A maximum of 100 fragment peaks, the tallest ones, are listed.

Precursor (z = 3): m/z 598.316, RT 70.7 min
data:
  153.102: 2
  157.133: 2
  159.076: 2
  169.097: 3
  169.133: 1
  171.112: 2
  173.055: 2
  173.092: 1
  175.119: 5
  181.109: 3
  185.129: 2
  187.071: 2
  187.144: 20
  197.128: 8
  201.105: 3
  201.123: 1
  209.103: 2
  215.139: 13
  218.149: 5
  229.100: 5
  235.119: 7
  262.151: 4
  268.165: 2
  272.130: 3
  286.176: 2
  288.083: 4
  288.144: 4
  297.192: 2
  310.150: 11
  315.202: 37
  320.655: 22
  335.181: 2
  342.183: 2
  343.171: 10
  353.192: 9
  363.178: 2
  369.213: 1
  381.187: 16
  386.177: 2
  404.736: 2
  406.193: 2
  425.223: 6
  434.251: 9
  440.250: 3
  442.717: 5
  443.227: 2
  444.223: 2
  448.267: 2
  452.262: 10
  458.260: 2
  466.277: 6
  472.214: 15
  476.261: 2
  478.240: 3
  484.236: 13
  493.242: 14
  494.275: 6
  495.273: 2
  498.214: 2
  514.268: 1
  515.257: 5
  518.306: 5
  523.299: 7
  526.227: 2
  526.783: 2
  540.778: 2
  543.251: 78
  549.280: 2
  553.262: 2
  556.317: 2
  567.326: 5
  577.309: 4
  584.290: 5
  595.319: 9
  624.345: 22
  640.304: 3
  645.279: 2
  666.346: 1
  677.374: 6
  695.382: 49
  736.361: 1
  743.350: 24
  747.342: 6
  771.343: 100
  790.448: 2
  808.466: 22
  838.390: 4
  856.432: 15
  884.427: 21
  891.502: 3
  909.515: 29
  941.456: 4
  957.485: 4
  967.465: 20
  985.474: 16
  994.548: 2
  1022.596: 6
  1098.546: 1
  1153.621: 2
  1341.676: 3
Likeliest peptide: RADEAPMITLATAHPAK (confidence 0.99)
Elemental formula: C77H129N23O24S; Intensity explained: 84%; Observed mass: 1791.926 Da; Residues the ladder does not order: R1-D3, A16-K17
Labelled peaks: 771.343 = b7, 543.251 = b5, 695.382 = y7, 315.202 = y3, 909.515 = y9, 743.350 = a7, 320.655 = b6(2+), 624.345 = y6, 808.466 = y8, 884.427 = b8, 187.144 = int IT-CO, 967.465 = b9-H2O, 985.474 = b9, 381.187 = int ATAH, 856.432 = a8, 472.214 = b4, 493.242 = b9(2+), 484.236 = b9-H2O(2+), 215.139 = int IT, 310.150 = int TAH, 452.262 = y4, 343.171 = b3, 434.251 = y4-H2O, 197.128 = int IT-H2O, 523.299 = y5, 235.119 = int HP, 677.374 = y7-H2O, 1022.596 = y10, 218.149 = y2, 515.257 = a5, 442.717 = b8(2+), 229.100 = int PM, 262.151 = y5(2+), 957.485 = a9, 640.304 = b6, 201.105 = int PM-CO, 891.502 = y9-H2O, 272.130 = b5(2+), 169.097 = int AP, 1341.676 = b13, 181.109 = int AH-CO, 540.778 = b10-H2O(2+), 386.177 = b7(2+), 157.133 = int LA-CO, 297.192 = y3-H2O, 185.129 = int LA, 209.103 = int AH, 790.448 = y8-H2O, 268.165 = int TLA-H2O, 404.736 = y8(2+), 286.176 = int TLA, 444.223 = a4, 187.071 = int AD, 159.076 = int AD-CO, 342.183 = int PMI, 556.317 = int PMITL, 526.227 = b5-NH3, 173.092 = int AT, 201.123 = y2-NH3
Likely also present: DGDAGDLFGSDK, charge 2, m/z 598.76; its peaks: 173.055 = b2, 288.083 = b3, 406.193 = y4, 553.262 = y5, 666.346 = y6, 838.390 = y8

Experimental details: Organisms in this study: Alteromonas macleodii and Ruegeria pomeroyi DSS-3. Conditions of this sample: strain: DSS-3; material: cells; medium: acetate. Protein digestion was performed with trypsin. Instrument | Orbitrap Fusion.